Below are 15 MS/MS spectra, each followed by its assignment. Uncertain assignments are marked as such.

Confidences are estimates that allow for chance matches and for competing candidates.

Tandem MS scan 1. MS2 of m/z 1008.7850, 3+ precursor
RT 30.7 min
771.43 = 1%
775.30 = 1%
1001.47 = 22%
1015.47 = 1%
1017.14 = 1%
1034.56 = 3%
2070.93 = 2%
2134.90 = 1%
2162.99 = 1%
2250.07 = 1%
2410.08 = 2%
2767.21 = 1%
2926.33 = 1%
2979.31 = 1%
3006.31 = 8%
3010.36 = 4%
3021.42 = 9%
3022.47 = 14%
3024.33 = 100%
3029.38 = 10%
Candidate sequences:
1) (+57.02)-LSENNC(+57.02)SLDDWEIGAGHLSSSAFNSEK, probability 35%
Precursor neutral mass: 3023.333 Da
Explained peaks: precursor 3024.33, y22 2410.08, y21 2250.07, y20 2162.99, y25 2767.21, b6 775.30

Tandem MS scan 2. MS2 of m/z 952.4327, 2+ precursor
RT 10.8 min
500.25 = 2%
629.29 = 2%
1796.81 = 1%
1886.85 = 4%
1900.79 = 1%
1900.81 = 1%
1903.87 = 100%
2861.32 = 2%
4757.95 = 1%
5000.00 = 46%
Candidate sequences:
1) (+57.02)-NSLQEQQEEEEEARK, probability 35%
Precursor neutral mass: 1902.851 Da
Explained peaks: precursor 1903.87, b4 500.25, b5 629.29

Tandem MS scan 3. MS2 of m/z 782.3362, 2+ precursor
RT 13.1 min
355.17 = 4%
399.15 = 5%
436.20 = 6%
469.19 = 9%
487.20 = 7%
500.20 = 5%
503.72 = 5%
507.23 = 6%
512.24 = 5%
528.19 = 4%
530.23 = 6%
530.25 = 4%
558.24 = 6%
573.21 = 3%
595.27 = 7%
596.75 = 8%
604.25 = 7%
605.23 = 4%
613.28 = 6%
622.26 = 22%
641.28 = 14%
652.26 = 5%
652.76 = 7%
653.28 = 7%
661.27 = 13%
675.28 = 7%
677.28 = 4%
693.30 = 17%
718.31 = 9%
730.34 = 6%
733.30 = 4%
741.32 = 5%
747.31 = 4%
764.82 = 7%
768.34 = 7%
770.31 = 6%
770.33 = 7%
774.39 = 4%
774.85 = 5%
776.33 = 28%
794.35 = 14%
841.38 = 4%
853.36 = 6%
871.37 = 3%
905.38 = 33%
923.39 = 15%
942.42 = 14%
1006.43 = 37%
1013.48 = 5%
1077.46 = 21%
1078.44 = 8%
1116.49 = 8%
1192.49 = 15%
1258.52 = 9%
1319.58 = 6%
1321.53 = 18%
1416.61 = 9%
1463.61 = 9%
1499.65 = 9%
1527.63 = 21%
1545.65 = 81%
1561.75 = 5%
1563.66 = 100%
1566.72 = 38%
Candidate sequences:
1) ELEDAT(-18.01)ETADAM(+15.99)NR, probability 75%
2) ELEDATE(-18.01)TADAM(+15.99)NR, probability 10%
3) ELEDATET(-18.01)ADAM(+15.99)NR, probability 10%
The site of the modification is ambiguous.
Precursor neutral mass: 1562.658 Da
Explained peaks for the leading candidate: precursor 1563.66, y9 1006.43, y8-H2O 905.38, y7-H2O 776.33, y5 622.26, y10 1077.46, y12 1321.53, y6 693.30, y8 923.39, y11 1192.49, y9-CH4SO 942.42, y7 794.35, b6 641.28, y12++ 661.27, y13-H2O 1416.61, b4-H2O 469.19, y11++ 596.75, b7 770.33, y12-NH3++ 652.76, y5-H2O 604.25, y6-H2O 675.28, b4 487.20, a6 613.28, y10-H2O++ 530.23, b5 558.24, b8-H2O 853.36, y4 507.23, y3 436.20, y9++ 503.72, y12-H2O++ 652.26, int(EDAT(-18.01)) 399.15, y5-NH3 605.23, b8 871.37

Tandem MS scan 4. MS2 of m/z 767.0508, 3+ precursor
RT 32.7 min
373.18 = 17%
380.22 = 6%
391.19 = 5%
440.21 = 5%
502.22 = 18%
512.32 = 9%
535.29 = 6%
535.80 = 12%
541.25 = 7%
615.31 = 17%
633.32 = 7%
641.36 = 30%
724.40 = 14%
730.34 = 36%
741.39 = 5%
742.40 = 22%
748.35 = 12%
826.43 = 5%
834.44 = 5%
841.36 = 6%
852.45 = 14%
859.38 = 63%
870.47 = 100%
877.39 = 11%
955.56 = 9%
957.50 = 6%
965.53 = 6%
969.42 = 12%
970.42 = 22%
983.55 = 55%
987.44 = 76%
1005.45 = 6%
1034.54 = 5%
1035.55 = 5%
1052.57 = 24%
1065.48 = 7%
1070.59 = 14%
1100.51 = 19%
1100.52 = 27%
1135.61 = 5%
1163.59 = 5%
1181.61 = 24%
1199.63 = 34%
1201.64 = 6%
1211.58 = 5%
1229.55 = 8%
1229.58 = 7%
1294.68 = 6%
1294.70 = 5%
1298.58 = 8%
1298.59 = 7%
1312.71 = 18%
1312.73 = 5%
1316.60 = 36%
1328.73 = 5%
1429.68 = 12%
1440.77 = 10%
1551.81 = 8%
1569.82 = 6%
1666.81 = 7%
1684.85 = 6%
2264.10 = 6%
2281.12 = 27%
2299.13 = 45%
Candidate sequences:
1) IRELETQISELQEDLES(-18.01)ER, probability 35%
2) IRELETQISELQEDLESE(-18.01)R, probability 25%
3) IRELETQISELQEDLE(-18.01)SER, probability 25%
The site of the modification is ambiguous.
Precursor neutral mass: 2298.131 Da
Explained peaks for the leading candidate: b7 870.47, y8 987.44, y7 859.38, b8 983.55, precursor 2299.13, y11 1316.60, y6 730.34, b10 1199.63, b5 641.36, y9 1100.52, b10-H2O 1181.61, b9-H2O 1052.57, y8-NH3 970.42, b6 742.40, y4 502.22, b11 1312.71, y3 373.18, y5 615.31, b7-H2O 852.45, b6-H2O 724.40, b9 1070.59, y8-H2O 969.42, y12 1429.68, b9++ 535.80, b12 1440.77, a8 955.56, b4 512.32, y10 1229.55, b13-H2O 1551.81, y11-H2O 1298.59, b14-H2O 1666.81, b14 1684.85, y7-H2O 841.36, b13 1569.82, b8-H2O 965.53, b11-H2O 1294.70

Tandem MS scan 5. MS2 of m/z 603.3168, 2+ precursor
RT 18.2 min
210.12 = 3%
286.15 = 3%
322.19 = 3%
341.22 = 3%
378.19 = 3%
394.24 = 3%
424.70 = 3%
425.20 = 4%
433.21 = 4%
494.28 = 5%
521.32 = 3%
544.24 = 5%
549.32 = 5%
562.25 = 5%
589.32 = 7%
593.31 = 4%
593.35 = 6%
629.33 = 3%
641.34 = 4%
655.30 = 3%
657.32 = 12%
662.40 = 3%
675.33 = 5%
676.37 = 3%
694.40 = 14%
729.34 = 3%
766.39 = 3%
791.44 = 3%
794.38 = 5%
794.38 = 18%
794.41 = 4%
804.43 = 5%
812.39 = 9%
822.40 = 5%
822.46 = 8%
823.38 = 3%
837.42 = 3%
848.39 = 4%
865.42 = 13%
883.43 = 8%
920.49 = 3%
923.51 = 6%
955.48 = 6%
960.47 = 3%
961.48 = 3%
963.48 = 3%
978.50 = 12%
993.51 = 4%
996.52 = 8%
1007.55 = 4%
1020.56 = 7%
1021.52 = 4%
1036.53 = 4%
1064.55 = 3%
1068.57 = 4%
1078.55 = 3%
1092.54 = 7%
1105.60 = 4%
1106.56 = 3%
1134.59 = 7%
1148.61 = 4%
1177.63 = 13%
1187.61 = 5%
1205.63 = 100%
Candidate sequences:
1) AGVLAHLEEE(-18.01)R, probability 85%
Elemental formula: C52H84N16O17 | Error: -0.8 ppm | Bonds covered: 8 of 10 | Precursor neutral mass: 1204.619 Da
Explained peaks: precursor 1205.63, y6 794.38, y7 865.42, y5 657.32, y8 978.50, y10 1134.59, b6 549.32, y4 544.24, y7-NH3 848.39, y7++ 433.21, y8-NH3 961.48, b9 920.49, b3-H2O 210.12, b8 791.44, a6 521.32, y7-NH3++ 424.70, int(LAH) 322.19, b5-H2O 394.24, y2 286.15, b4 341.22, b7 662.40

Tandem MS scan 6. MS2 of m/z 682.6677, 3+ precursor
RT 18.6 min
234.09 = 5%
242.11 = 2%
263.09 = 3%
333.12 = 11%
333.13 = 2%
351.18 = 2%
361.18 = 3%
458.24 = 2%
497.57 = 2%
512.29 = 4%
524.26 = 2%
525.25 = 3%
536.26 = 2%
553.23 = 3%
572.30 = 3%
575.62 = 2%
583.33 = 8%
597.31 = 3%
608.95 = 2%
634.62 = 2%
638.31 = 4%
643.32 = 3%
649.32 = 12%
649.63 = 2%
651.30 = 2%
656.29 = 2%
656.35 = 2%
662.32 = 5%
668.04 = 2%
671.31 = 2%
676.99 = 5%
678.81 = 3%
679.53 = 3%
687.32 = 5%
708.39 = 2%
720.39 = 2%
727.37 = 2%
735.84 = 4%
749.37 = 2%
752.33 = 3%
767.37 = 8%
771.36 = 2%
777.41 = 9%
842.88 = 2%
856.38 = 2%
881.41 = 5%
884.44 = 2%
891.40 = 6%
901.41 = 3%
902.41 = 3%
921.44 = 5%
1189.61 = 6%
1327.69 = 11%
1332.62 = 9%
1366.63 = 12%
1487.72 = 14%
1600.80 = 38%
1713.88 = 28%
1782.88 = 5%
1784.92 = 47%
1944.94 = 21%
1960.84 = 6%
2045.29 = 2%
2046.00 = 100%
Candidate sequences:
1) TC(+57.02)AILC(+57.02)HIYHH(+57.02)ALHSR, probability 55%
2) TC(+57.02)AILC(+57.02)HIYH(+57.02)HALHSR, probability 20%
The site of the modification is ambiguous.
Precursor neutral mass: 2044.981 Da
Explained peaks for the leading candidate: precursor 2046.00, y14 1784.92, y12 1600.80, y13 1713.88, y15 1944.94, y11 1487.72, b3 333.12, y10 1327.69, y6 777.41, y5 583.33, precursor-NH3+++ 676.99, a2 234.09, y4 512.29, y11-NH3++ 735.84, int(ILC(+57.02)H) 524.26, b7 856.38, y14-NH3++ 884.44, int(C(+57.02)AIL) 458.24

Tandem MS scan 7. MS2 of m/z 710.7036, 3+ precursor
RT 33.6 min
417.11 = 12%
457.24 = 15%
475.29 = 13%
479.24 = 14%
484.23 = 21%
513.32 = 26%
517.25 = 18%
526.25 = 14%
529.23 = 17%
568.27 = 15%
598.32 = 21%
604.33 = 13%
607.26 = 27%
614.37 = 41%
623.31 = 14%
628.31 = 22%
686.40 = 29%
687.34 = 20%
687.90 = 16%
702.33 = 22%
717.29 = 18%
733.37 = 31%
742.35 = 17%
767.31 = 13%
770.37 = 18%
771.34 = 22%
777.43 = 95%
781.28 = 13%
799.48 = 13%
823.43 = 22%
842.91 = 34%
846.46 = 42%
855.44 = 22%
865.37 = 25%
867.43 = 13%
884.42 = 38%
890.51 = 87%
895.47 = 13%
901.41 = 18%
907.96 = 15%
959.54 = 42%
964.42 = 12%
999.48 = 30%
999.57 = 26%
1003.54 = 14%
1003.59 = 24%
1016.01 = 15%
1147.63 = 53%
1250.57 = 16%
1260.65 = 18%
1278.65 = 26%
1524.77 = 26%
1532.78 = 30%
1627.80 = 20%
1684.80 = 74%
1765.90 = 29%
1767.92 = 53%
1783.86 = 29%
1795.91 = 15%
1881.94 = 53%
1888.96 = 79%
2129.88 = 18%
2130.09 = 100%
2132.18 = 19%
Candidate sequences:
1) LQNELD(+57.02)NVSTLLEEAEKK, probability 80%
2) (+57.02)-LQNELDNVSTLLEEAEKK, probability 5%
The site of the modification is ambiguous.
Precursor neutral mass: 2129.089 Da
Explained peaks for the leading candidate: precursor 2130.09, y16 1888.96, y10 1147.63, y7 846.46, y8 959.54, b7 884.42, y6 733.37, y13 1532.78, y14++ 823.43, b5 598.32, b6 770.37, y5 604.33, y4 475.29

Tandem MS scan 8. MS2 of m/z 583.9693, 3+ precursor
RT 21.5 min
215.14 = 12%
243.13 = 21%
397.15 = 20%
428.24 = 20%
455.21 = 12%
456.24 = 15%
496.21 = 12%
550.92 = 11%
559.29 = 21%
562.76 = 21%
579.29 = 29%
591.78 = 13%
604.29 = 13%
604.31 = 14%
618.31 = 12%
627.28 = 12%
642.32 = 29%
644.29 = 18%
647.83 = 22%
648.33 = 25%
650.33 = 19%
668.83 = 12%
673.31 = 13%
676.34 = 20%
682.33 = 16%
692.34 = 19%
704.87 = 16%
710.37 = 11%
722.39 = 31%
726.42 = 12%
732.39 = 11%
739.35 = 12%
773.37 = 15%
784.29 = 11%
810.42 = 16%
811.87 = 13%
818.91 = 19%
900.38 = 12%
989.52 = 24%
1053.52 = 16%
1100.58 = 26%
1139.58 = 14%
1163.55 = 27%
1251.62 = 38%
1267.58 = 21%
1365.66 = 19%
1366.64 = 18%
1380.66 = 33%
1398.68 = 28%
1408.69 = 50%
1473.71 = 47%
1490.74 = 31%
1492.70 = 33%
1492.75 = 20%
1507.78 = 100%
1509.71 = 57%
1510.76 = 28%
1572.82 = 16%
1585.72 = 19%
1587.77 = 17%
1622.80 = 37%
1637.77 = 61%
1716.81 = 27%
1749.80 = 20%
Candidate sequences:
1) LEVNLQAM(+15.99)K(+57.02)AQFER, probability 70%
Precursor neutral mass: 1748.886 Da
Explained peaks: y12 1507.78, y11 1408.69, y12-NH3 1490.74, y4 579.29, y9-H2O 1163.55, b9 1100.58, y8-CH4SO 989.52, y10++ 647.83, b2 243.13, y5 650.33, y13++ 818.91, y8 1053.52, y13-CH4SO 1572.82, b4 456.24, a2 215.14

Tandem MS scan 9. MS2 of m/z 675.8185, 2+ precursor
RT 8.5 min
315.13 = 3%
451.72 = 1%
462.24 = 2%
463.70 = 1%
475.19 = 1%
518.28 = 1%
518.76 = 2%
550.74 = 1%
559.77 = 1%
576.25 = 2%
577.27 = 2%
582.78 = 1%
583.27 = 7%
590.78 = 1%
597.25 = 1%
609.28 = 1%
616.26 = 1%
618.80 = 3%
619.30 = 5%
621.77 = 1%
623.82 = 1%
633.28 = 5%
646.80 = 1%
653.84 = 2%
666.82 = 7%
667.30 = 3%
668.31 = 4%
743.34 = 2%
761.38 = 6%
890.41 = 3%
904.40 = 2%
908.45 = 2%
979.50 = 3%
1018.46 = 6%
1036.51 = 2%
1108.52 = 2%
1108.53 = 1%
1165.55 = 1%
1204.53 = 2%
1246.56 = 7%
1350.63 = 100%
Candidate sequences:
1) NAEQFKD(+57.02)QADK, probability 70%
Precursor neutral mass: 1349.622 Da
Explained peaks: precursor 1350.63, precursor-H2O++ 666.82, y9++ 583.27, y6 761.38, b8 1018.46, y5 633.28, precursor-NH3++ 667.30, b7 890.41, y10++ 618.80, b3 315.13, y8++ 518.76, y7 908.45, y8 1036.51, b10 1204.53, y5-NH3 616.26, y9 1165.55

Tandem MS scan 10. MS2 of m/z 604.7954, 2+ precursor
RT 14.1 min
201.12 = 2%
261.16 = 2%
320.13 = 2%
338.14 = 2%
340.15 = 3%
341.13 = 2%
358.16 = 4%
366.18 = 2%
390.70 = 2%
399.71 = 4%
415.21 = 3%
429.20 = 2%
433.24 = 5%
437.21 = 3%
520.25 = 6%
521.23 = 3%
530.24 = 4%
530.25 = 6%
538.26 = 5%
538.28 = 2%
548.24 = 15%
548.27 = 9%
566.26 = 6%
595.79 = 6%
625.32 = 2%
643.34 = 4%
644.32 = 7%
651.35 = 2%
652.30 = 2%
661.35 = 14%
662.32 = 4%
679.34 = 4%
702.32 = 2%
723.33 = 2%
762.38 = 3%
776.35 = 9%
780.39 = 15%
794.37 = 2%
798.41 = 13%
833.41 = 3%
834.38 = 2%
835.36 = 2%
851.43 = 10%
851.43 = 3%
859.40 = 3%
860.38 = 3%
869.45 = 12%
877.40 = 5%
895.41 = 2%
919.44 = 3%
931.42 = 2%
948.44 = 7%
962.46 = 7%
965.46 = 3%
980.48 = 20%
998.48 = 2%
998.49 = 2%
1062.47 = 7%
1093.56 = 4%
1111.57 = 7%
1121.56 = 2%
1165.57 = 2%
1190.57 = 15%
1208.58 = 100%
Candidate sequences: unassigned
Precursor neutral mass: 1207.576 Da

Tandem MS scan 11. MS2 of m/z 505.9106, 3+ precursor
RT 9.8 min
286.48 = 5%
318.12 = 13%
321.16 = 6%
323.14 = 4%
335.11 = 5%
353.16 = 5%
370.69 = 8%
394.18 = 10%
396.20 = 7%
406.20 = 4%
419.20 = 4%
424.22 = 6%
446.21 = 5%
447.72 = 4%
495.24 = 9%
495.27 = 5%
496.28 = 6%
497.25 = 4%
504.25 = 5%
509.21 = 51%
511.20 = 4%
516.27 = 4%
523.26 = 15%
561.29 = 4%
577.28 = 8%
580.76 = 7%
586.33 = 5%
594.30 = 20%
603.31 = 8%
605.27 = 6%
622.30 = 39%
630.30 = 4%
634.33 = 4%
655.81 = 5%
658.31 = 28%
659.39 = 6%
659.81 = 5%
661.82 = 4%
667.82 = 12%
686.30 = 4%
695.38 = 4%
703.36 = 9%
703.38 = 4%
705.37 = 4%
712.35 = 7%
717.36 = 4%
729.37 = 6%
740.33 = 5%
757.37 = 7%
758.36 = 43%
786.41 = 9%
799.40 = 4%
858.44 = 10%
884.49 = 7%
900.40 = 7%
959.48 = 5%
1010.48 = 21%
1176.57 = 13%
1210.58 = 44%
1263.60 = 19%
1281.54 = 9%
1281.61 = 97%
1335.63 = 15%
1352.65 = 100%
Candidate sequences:
1) (+57.02)-YAAGHTVHLSSC(+57.02)R, probability 55%
2) YAAGH(+57.02)TVHLSSC(+57.02)R, probability 30%
The site of the modification is ambiguous.
Precursor neutral mass: 1514.710 Da
Explained peaks for the leading candidate: y4 509.21, precursor++ 758.36, y5 622.30, b6 658.31, y2-NH3 318.12, y7 858.44, y10++ 577.28, b7 757.37, y5-NH3 605.27, a7 729.37, y8 959.48, b9++ 504.25, a6 630.30, b8++ 447.72

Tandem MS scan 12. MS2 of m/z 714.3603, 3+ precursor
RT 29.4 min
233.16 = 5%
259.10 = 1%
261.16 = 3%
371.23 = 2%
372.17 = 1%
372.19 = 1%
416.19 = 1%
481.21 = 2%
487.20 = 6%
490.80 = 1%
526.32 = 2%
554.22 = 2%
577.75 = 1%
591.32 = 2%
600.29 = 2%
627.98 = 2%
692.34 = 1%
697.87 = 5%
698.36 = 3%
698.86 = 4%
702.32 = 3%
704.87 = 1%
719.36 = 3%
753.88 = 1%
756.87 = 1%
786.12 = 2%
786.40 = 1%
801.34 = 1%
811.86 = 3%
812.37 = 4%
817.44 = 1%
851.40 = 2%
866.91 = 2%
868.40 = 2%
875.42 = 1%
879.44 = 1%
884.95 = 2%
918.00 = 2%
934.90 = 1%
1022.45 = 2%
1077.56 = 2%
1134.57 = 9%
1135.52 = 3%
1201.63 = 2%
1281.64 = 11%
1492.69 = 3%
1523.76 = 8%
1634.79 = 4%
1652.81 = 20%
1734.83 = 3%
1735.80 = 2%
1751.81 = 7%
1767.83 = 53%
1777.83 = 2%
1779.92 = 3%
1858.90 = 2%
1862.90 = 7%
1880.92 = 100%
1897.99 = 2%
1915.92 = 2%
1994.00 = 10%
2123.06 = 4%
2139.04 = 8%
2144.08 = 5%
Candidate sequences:
1) FIIDEELFGQTH(+57.02)QHELK, probability 35%
2) FIIDEELFGQTHQH(+57.02)ELK, probability 35%
The site of the modification is ambiguous.
Precursor neutral mass: 2140.059 Da
Explained peaks for the leading candidate: y15 1880.92, y14 1767.83, y13 1652.81, y10 1281.64, y16 1994.00, y9 1134.57, y12 1523.76, y15-H2O 1862.90, int(IDEE) 487.20, y11++ 697.87, a2 233.16, y13-H2O 1634.79, b14-H2O 1734.83, b2 261.16, y8 1077.56, b14-NH3 1735.80, b5-H2O 600.29, y3-H2O 371.23, b14-NH3++ 868.40, int(EEL) 372.17, y12-NH3++ 753.88, y14-H2O++ 875.42

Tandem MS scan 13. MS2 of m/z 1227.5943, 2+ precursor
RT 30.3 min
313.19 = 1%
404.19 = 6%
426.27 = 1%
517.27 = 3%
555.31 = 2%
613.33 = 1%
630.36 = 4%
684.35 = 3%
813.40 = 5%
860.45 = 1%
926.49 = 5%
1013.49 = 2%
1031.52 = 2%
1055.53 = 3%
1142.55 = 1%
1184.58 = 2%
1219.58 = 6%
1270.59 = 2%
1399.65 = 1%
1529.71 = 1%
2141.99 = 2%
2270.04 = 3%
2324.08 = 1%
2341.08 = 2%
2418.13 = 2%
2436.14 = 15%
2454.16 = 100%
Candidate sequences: not identified
Precursor neutral mass: 2453.174 Da

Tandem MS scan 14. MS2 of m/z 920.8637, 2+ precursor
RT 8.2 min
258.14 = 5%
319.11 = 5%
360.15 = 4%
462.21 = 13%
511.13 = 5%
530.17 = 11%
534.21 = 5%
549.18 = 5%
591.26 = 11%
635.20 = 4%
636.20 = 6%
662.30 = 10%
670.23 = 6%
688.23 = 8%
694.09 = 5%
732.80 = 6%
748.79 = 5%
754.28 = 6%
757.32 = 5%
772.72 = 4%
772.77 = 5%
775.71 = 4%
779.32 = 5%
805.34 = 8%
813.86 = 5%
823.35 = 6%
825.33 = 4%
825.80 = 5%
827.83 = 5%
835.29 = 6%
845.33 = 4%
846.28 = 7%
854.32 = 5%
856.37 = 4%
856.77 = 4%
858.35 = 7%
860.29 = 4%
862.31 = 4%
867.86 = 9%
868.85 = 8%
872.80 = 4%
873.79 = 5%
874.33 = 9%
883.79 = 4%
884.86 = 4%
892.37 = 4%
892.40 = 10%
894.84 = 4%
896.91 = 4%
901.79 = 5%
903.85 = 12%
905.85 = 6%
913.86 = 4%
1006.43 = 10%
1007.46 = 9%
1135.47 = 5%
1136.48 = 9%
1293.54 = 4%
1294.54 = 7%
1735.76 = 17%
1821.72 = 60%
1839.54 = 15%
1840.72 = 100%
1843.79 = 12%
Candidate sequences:
1) (+43.01)-M(+15.99)QNDSAENETAEGEEK, probability 85%
Elemental formula: C69H109N21O36S | Error: +3.5 ppm | Bonds covered: 9 of 15 | Precursor neutral mass: 1839.713 Da
Explained peaks: precursor 1840.72, y4 462.21, y5 591.26, b4-H2O 530.17, y9 1006.43, y6 662.30, y8 892.40, b6-H2O 688.23, b7 835.29, y10 1135.47, b2 319.11, y2-H2O 258.14, b5 635.20, y12 1293.54

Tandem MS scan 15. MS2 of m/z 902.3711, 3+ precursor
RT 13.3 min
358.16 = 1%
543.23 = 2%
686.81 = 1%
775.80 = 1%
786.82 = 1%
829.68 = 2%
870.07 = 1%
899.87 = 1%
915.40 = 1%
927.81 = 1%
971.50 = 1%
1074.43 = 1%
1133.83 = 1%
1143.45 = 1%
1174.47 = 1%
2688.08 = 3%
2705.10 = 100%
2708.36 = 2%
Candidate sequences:
1) GYHANEEGSEC(+57.02)VDVNEC(+57.02)ETGVH(+57.02)R, probability 25%
2) GYHANEEGSEC(+57.02)VDVNEC(+57.02)E(+57.02)TGVHR, probability 10%
The site of the modification is ambiguous.
Precursor neutral mass: 2704.091 Da
Explained peaks for the leading candidate: precursor 2705.10, b5 543.23, y20++ 1174.47, y7 915.40, b10 1074.43, b3 358.16

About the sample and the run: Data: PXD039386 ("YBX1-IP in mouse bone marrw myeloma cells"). The biological source of the sample is Mus musculus. Experimental condition: material: bone marrow myeloma cells; treatment: immunoprecipitation with anti-YBX1 antibody; extract: YBX1 immunoprecipitate, in-gel trypsin digest. The enzyme used for digestion was trypsin. Instrument = Q Exactive HF; fragmentation = CID.